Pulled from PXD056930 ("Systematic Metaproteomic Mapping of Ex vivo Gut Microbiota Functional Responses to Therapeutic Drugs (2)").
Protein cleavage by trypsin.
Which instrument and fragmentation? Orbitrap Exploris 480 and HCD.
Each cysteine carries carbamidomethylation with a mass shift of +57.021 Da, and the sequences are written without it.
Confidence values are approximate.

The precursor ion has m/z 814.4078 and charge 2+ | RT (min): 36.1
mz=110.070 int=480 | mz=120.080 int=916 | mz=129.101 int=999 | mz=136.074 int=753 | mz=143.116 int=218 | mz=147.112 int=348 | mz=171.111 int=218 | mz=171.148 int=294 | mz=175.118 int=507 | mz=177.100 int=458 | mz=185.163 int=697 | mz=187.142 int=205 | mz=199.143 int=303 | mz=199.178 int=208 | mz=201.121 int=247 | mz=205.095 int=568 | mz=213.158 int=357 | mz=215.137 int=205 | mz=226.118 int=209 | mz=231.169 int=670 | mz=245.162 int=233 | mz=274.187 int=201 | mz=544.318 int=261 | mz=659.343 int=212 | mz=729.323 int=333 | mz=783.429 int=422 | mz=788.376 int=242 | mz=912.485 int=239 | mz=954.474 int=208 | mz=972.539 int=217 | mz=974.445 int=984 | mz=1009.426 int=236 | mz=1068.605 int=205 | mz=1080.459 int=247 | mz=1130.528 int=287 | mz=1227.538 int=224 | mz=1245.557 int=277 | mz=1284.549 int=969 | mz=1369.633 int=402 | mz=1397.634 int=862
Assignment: GFATTNHPGATGDGLVL, 85%
Modifications: none
Molecular formula: C71H110N20O24
Theoretical neutral mass: 1626.8002 Da
Bonds covered: 5 of 16
Neutral mass: 1626.801 Da
Peptide ends: one end was not made by the enzyme
Order not fixed by the main ion series: G1-F2, A3-H7, P8-D13, V16-L17
Identified fragments: 231.169 (y2 +VL), 205.095 (b2 +GF), 729.323 (b7), 1227.538 (b13), 1284.549 (b14 +G), 1397.634 (b15 +L), 213.158 (y2-H2O), 177.100 (a2), 1369.633 (a15), 226.118 (int(PGA)), 110.070 (Imm-H), 120.080 (Imm-F)